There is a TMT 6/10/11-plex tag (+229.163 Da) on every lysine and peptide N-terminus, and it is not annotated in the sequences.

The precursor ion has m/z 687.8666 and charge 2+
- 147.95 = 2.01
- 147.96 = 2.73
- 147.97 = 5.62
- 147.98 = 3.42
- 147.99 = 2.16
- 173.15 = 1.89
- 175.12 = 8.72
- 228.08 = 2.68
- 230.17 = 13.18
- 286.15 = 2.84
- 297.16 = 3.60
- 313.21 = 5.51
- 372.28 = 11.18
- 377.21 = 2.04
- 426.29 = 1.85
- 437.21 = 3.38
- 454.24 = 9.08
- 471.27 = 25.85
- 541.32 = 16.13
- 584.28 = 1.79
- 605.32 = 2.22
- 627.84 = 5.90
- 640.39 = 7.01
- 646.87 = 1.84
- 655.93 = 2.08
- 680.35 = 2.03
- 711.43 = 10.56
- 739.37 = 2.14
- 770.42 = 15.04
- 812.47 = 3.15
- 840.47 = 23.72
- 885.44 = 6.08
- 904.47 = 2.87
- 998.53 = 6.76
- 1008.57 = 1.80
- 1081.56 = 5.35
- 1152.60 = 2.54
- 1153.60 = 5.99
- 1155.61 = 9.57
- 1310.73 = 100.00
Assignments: y(1) +R (175.12); y(4) +PAQ (471.27); y(7) +VAE (770.42); y(8) +D (885.44); y(9) +I (998.53); b(1) +M[+15.9949] (377.21); b(3) +ID (605.32); b(6) +VAE (904.47); y(2)-17 (286.15); y(4)-17 (454.24); b(2)-64 (426.29); b(3)-64 (541.32); b(4)-64 (640.39); b(5)-64 (711.43); b(6)-64 (840.47); PAQ internal (297.16); whole tag (230.17)
ID: M[+15.9949]IDVAEPAQR
ID confidence: 0.99
Also possible: none
Modifications: oxidation on M1; Molecular formula: C55[13C]4H100N15[15N]O19S; Monoisotopic mass: 1373.7176 Da; Precursor error: +0.8 ppm; Backbone bonds with an ion: 5 of 9; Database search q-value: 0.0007; Organism: Canis lupus

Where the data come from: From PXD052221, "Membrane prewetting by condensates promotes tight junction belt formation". Sample source (organism): Canis lupus familiaris. The sample: strain: MDCK-II. The peptides come from proteins digested with trypsin. Source instrument: Orbitrap Fusion Lumos.